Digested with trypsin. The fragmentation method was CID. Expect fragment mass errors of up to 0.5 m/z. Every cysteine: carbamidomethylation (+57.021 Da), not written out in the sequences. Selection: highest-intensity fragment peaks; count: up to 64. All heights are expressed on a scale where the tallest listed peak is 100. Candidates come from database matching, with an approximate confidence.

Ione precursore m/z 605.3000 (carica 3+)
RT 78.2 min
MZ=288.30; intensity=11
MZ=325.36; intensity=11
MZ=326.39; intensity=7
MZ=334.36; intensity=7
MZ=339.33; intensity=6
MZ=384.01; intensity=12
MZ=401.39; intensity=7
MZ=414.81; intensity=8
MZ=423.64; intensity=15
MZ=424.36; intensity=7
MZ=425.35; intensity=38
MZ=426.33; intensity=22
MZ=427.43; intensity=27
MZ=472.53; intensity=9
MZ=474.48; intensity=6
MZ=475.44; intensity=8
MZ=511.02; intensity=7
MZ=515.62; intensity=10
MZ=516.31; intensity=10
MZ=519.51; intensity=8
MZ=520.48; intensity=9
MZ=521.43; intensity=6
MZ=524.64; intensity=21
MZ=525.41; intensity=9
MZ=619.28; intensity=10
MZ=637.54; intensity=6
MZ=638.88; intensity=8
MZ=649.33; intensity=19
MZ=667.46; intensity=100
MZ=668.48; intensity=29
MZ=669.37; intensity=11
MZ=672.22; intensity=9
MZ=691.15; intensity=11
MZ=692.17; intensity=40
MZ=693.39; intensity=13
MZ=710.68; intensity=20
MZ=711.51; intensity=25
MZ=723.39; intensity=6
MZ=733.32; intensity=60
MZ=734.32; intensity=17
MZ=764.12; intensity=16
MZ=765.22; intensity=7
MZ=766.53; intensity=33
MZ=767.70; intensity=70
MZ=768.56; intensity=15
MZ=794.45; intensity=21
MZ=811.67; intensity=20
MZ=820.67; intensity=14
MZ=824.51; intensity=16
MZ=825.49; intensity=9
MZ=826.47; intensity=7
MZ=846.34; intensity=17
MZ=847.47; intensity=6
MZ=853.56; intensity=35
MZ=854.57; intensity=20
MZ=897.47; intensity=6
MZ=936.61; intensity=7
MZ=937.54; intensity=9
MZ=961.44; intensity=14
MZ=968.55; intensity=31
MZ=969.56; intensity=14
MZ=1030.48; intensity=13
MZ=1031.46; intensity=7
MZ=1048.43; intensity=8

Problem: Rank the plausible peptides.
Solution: RM(+15.99)ADENLDSVEIHLR [99%]

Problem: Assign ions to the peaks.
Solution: {"y2": 288.30, "y5++": 334.36, "y6++": 384.01, "b7-H2O++": 414.81, "b7++": 423.64, "y3": 425.35, "y7++": 427.43, "b9++": 524.64, "b5": 619.28, "b11++": 638.88, "y5": 667.46, "y5 M+1": 668.48, "y12-H2O++": 711.51, "b6": 733.32, "b6 M+1": 734.32, "b13++": 764.12, "y6": 766.53, "b14-H2O++": 811.67, "b14++ or y14-H2O++": 820.67, "b7": 846.34, "b7 M+1": 847.47, "y7": 853.56, "y7 M+1": 854.57, "b8": 961.44, "y8": 968.55, "y8 M+1": 969.56, "b9-H2O": 1030.48, "b9": 1048.43}

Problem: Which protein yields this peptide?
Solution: HAMP domain-containing protein (B9G79_04280, A0A1Z3N5S8, Bdellovibrio bacteriovorus), residues 110 to 124.

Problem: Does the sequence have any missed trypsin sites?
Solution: Yes, 1; the enzyme did not cut after R1.